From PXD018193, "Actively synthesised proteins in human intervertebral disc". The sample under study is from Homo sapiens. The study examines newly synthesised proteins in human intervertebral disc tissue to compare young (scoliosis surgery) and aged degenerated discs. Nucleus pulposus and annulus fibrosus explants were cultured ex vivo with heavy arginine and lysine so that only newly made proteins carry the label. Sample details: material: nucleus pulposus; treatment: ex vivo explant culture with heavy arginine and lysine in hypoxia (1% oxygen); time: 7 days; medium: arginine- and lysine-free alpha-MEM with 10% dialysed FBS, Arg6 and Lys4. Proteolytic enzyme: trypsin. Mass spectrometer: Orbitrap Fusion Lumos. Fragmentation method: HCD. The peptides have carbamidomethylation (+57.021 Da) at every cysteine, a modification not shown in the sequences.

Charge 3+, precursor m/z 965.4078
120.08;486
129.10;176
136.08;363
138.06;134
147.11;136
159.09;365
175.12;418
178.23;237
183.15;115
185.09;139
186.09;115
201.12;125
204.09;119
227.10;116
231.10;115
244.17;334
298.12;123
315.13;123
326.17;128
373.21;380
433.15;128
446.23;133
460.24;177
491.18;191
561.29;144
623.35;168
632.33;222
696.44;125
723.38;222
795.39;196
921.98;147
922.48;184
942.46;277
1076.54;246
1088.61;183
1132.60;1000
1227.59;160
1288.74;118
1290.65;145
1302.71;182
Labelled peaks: y1 +K = 147.11, y3 +PE = 373.21, y4 +S = 460.24, y5 +T = 561.29, y6 +A = 632.33, y7 +Y = 795.39, y8 +F = 942.46, y11 +GEV = 1227.59, b2 +ET = 231.10, y1-H2O = 129.10, b4-H2O = 491.18, F immonium = 120.08, Y immonium = 136.08
Possible identities:
1) ETYDVYCFAEEMEGEVFYATSPEK | probable, 90%
Molecular formula: C129H180N26O46S2 | Theoretical neutral mass: 2893.1986 Da | Error: +1.0 ppm | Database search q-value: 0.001 | Source protein: Aggrecan core protein (ACAN, P16112) | Position in protein: 240-263 | Order taken from the database: E1-T2, Y3-E13, G14-V16, P22-E23